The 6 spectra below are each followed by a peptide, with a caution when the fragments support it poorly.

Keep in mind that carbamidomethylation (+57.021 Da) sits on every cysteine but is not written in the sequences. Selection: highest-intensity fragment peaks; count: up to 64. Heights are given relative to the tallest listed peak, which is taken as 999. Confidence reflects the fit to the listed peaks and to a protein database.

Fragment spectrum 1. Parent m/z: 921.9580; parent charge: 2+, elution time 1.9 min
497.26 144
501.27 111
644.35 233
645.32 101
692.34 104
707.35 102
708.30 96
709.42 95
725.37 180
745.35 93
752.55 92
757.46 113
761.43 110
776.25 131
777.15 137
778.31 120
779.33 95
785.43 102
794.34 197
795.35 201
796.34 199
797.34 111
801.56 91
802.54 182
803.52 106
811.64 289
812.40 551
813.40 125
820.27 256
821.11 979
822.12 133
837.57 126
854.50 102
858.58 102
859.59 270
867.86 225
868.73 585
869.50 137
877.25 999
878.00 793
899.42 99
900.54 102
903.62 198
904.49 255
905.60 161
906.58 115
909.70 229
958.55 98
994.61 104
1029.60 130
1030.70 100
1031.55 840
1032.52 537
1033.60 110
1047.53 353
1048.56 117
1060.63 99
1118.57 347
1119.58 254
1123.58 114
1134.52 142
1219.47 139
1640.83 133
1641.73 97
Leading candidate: no reliable match

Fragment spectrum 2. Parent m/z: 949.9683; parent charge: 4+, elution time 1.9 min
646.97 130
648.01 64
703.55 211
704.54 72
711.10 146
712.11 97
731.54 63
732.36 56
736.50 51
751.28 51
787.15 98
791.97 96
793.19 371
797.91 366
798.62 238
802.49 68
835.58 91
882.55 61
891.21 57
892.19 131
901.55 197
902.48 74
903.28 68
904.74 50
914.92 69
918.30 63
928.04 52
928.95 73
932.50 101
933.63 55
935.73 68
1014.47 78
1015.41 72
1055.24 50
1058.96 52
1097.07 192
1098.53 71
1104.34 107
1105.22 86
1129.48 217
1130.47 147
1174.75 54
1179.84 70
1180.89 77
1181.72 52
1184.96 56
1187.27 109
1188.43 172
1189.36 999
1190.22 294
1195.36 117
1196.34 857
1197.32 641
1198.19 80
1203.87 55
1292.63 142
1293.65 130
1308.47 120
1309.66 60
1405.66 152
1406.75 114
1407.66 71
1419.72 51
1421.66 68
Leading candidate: GVQAM[Oxidation]LDAVIDYLPSP[Oxidation]VDVPAINGILDDGKDTPAER
Certainty: long shot
Other possibilities: GVQAM[Oxidation]LDAVIDYLPSPVDVPAINGILDDGKDTP[Oxidation]AER [long shot]; GVQAM[Oxidation]LDAVIDYLP[Oxidation]SPVDVPAINGILDDGKDTPAER [long shot]
Positional isomers that this scan does not fully resolve.
Assignments, taking the likeliest candidate: b_12++ 646.97, b_8+ 802.49, b_9+ or b_17++ 901.55, b_10+ 1014.47, b_11+ 1129.48, b_11+ iso1 1130.47, y_23++ 1196.34, b_12+ 1292.63, b_12+ iso1 1293.65, b_13+ 1405.66, b_13+ iso1 1406.75

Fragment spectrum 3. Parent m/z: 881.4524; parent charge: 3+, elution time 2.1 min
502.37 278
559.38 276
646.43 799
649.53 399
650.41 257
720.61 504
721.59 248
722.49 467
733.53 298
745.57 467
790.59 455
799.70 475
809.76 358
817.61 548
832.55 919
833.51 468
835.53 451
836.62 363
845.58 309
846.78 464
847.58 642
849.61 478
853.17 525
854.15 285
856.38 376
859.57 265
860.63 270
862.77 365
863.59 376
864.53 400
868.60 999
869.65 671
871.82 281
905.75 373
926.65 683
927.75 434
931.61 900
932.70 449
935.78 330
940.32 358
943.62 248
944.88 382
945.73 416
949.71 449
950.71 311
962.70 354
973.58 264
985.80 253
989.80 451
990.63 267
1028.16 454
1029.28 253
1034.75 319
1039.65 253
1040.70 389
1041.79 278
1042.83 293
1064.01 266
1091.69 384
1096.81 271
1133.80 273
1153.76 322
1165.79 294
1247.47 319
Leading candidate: IAQFNVVSEAHN[Deamidated]EGTIVSVSDGVIR
Certainty: toss-up
Other possibilities: IAQFNVVSEAHNEGTIVSVSDGVIR at M+1 [long shot]; IAQFN[Deamidated]VVSEAHNEGTIVSVSDGVIR [long shot]; IAQ[Deamidated]FNVVSEAHNEGTIVSVSDGVIR [long shot]
Assignments, taking the likeliest candidate: y_5+ 559.38, y_6+ 646.43, y_7+ 745.57, y_8+ 832.55, y_8+ iso1 833.51, b_16++ 856.38, b_8+ 859.57, y_9+ 931.61, y_9+ iso1 932.70, b_18++ 949.71, y_19++ 985.80, b_20++ 1042.83, y_22++ 1165.79

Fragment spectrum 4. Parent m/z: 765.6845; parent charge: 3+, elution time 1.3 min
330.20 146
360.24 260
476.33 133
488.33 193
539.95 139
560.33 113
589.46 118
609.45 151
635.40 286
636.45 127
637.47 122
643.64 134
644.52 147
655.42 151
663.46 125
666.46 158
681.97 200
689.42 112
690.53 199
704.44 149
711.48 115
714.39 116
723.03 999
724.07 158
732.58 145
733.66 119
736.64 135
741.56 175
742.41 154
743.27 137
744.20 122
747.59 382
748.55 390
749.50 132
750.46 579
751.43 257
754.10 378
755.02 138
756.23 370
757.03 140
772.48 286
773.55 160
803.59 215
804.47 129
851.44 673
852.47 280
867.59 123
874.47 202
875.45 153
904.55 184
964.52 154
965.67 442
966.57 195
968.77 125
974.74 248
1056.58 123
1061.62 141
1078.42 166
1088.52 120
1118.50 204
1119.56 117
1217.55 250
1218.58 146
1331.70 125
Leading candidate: FSLPDQ[Deamidated]DGEQVNLTDFQGQR
Certainty: very likely
Other possibilities: FSLPDQDGEQ[Deamidated]VNLTDFQGQR [long shot]
Positional isomers that this scan does not fully resolve.
PTMs: deamidation on Q6
Calculated monoisotopic mass: 2294.0451 Da
Bond coverage: 11 of 19
Assignments, taking the likeliest candidate: b_3-H2O+ 330.20, y_3+ 360.24, y_4+ 488.33, y_9++ 539.95, b_5+ 560.33, y_10++ 589.46, b_11++ 609.45, y_5+ 635.40, y_5+ iso1 636.45, b_12++ 666.46, b_6+ 689.42, b_13++ 723.03, y_6+ 750.46, y_6+ iso1 751.43, y_7+ 851.44, y_7+ iso1 852.47, b_16++ 904.55, y_8+ 964.52, y_17-H2O++ 965.67, b_17++ 968.77, y_17++ 974.74, y_9+ 1078.42, b_10+ 1118.50, b_10+ iso1 1119.56, b_11+ 1217.55, b_11+ iso1 1218.58, b_12+ 1331.70

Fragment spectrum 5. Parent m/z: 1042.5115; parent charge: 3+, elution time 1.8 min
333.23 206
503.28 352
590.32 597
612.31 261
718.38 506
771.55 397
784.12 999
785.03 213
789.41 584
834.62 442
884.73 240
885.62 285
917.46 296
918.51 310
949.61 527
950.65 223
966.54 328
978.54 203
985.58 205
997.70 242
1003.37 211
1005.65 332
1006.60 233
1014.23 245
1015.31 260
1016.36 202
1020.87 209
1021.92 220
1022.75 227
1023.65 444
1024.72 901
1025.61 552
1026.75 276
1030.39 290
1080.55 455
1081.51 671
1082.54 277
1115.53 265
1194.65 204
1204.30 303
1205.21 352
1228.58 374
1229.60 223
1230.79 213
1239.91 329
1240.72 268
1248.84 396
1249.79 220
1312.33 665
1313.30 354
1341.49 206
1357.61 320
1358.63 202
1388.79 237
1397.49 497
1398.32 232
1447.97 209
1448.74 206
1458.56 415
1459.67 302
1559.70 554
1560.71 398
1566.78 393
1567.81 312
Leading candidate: ELGSNEPFQLLETTPQFIYQ[Deamidated]AQSGLTGR
Certainty: very likely
PTMs: deamidation on Q20
Calculated monoisotopic mass: 3124.5353 Da
Bond coverage: 15 of 27
Assignments: y_3+ 333.23, y_5+ 503.28, y_6+ 590.32, b_6-H2O+ 612.31, y_7+ 718.38, b_14-H2O++ 771.55, y_14++ 784.12, y_8+ 789.41, y_15++ 834.62, y_9+ 918.51, y_17++ 949.61, b_17++ 966.54, b_18-H2O++ 1014.23, y_10+ 1081.51, y_10+ iso1 1082.54, b_10+ 1115.53, y_11+ 1194.65, b_11+ 1228.58, b_11+ iso1 1229.60, y_22++ 1248.84, b_23++ 1312.33, b_12+ 1357.61, b_12+ iso1 1358.63, b_25++ 1397.49, b_26++ 1447.97, b_13+ 1458.56, b_13+ iso1 1459.67, b_14+ 1559.70, b_14+ iso1 1560.71, y_14+ 1566.78, y_14+ iso1 1567.81

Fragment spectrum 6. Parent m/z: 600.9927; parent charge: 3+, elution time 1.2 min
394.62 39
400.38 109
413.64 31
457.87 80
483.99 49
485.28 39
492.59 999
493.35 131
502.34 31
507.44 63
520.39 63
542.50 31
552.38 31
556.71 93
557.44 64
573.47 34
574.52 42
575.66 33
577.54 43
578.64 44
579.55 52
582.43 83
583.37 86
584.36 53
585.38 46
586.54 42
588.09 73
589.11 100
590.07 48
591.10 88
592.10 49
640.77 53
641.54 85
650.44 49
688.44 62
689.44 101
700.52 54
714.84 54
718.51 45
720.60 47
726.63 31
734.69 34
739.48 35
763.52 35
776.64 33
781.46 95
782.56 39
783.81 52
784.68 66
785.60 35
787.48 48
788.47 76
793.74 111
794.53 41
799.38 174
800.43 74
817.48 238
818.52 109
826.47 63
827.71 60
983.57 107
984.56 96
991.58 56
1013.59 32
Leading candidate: ITFSAPTVPVVN[Deamidated]NVDVK
Certainty: likely
Other possibilities: ITFSAPTVPVVNN[Deamidated]VDVK [long shot]
Positional isomers that this scan does not fully resolve.
Assignments, taking the likeliest candidate: b_8-H2O++ 400.38, b_9++ 457.87, y_9++ 492.59, b_5-H2O+ 502.34, b_5+ 520.39, y_10++ 542.50, b_11++ 556.71, y_12++ 641.54, y_6+ 689.44, b_7+ 718.51, y_7+ 788.47, b_8+ 817.48, b_8+ iso1 818.52, b_10+ 1013.59

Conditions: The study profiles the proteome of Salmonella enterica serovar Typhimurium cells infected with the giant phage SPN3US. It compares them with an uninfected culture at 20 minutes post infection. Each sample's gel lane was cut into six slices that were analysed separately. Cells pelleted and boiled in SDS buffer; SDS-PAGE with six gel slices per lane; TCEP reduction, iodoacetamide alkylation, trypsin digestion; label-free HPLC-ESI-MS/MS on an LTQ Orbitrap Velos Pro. The digest was prepared with trypsin. The mass spectrometer was LTQ Orbitrap Velos. Expect fragment mass errors of up to 0.5 m/z.